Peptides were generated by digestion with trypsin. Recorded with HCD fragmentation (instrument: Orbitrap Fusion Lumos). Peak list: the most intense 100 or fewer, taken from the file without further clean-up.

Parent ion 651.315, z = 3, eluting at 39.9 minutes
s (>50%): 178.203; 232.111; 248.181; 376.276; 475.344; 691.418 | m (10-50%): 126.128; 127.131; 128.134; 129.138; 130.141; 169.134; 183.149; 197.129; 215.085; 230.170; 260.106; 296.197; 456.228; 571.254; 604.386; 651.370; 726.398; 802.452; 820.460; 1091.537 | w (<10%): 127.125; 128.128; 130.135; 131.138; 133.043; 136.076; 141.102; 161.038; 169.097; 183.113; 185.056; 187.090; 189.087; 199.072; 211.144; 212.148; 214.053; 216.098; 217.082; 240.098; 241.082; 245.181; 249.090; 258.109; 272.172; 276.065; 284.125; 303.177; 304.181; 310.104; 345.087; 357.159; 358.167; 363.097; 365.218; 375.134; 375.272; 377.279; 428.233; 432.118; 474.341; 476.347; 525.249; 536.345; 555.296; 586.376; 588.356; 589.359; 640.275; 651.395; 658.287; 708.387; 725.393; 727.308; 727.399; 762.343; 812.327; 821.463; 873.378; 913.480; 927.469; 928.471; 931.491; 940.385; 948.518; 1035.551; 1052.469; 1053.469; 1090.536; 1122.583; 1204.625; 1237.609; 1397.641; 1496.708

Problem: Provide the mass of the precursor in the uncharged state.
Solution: From (m/z − 1.00728) × 3 we get 1950.923 Da.

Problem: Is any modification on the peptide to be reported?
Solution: Yes, record carbamidomethylation on C1, carbamidomethylation on C6 and a TMT 6/10/11-plex tag on K15.

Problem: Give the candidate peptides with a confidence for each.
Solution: C(cam)VPVVC(cam)DSSQESEVK(tmt)
ID confidence: very high

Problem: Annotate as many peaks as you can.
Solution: 126.13: reporter | 127.13: reporter | 127.13: reporter | 128.13: reporter | 128.13: reporter | 129.14: reporter | 130.14: reporter | 130.14: reporter | 131.14: reporter | 133.04: a1 | 169.13: int(VP-CO) | 189.09: int(ES-CO) | 197.13: int(VP) | 199.07: int(ES-H2O) | 216.10: int(SQ) | 217.08: int(ES) | 230.17: intact tag | 232.11: a2 | 240.10: int(QE-H2O) | 258.11: int(QE) | 260.11: b2 | 276.07: int(C(cam)D) | 296.20: int(VPV) | 345.09: int(C(cam)DS-H2O) | 357.16: b3 | 363.10: int(C(cam)DS) | 375.13: int(VC(cam)D) | 376.28: y1 | 377.28: y1 M+1 | 428.23: a4 | 456.23: b4 | 475.34: y2 | 476.35: y2 M+1 | 555.30: b5 | 571.25: int(PVVC(cam)D) | 586.38: y3-H2O | 604.39: y3 | 658.29: int(PVVC(cam)DS) | 691.42: y4 | 802.45: y5-H2O | 820.46: y5 | 821.46: y5 M+1 | 931.49: y6-NH3 | 948.52: y6 | 1035.55: y7 | 1122.58: y8 | 1237.61: y9 | 1397.64: y10 | 1496.71: y11

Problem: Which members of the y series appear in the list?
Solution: y1, y2, y3, y4, y5, y6, y7, y8, y9, y10 and y11.

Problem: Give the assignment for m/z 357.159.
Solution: The ion at m/z 357.159 is b3, corresponding to the first 3 residues (CVP), charge 1+.

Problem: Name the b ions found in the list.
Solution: b2, b3, b4 and b5.